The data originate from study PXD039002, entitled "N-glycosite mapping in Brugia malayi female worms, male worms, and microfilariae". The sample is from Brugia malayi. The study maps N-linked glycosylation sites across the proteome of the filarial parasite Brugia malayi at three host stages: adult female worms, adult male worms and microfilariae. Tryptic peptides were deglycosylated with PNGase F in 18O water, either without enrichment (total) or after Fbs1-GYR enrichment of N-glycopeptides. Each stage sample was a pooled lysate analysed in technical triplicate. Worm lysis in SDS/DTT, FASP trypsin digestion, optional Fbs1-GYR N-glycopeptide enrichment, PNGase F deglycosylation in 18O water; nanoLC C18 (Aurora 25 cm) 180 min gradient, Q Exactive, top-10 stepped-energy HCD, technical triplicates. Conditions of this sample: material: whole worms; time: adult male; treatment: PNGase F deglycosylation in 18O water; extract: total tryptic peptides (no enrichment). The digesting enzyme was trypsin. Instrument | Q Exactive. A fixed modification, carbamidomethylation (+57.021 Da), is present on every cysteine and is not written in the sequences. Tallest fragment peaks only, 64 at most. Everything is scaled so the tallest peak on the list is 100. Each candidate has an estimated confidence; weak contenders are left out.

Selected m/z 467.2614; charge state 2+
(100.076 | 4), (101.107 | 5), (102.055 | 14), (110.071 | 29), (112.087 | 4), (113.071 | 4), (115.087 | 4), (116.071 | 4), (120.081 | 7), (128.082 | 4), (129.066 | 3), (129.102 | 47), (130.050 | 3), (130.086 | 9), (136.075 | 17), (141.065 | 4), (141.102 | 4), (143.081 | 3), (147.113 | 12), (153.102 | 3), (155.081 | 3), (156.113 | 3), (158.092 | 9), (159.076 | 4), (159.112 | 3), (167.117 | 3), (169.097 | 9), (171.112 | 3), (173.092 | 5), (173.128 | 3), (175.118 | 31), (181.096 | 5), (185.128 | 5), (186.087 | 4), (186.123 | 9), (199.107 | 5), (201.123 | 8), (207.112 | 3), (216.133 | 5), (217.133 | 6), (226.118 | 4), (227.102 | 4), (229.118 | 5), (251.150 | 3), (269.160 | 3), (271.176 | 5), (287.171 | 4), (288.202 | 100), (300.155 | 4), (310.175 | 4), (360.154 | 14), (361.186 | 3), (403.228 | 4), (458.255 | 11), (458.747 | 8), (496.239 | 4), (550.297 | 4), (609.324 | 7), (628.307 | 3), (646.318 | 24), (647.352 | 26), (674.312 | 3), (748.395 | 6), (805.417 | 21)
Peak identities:
175.118,y1
288.202,y2
403.228,y3
550.297,y4
647.352,y5
748.395,y6
805.417,y7
186.123,b2
287.171,b3
646.318,b6
158.092,y1-NH3
271.176,y2-NH3
169.097,b2-NH3
269.160,b3-H2O
628.307,b6-H2O
101.107,a1
458.255,prec-H2O++
458.747,prec-NH3++
141.065,internal-GT-H2O
159.076,internal-GT
171.112,internal-TP-CO
181.096,internal-TP-H2O
199.107,internal-TP
201.123,internal-DI-CO
229.118,internal-DI
360.154,internal-PFD
112.087,Imm-R-NH3
120.081,Imm-F
Top hit: KGTPFDIR - confident
Molecular formula: C42H68N12O12
Calculated monoisotopic mass: 932.5080 Da
Mass error: +0.3 ppm
Matched intensity: 59%
Protein's organism: Brugia malayi
Observed mass: 932.508 Da